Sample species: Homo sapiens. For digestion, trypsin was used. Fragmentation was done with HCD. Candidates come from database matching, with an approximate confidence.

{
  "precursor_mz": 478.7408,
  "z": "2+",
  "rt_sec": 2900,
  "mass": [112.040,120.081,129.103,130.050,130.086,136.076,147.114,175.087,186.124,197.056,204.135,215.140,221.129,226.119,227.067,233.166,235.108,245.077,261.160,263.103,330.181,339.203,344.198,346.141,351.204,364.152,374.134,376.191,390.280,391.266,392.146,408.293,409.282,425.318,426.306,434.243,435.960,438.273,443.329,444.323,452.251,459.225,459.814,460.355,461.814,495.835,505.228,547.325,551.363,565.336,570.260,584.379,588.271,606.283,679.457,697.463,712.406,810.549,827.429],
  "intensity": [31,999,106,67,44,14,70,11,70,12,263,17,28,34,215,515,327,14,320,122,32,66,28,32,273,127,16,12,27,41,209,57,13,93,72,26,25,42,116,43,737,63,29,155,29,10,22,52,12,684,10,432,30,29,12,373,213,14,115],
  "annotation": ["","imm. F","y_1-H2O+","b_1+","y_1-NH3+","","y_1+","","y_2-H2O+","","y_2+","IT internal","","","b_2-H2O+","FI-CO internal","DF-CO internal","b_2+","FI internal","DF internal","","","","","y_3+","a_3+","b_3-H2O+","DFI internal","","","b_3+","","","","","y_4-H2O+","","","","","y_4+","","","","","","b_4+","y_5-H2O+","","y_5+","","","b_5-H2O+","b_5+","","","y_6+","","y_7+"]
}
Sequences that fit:
1) (ac)-SDFITFGK | 0.99
Mods: acetylation on the N-terminus
Formula: C45H65N9O14
Calculated mass: 955.4651 Da
Intensity explained: 74%
Observed mass: 955.467 Da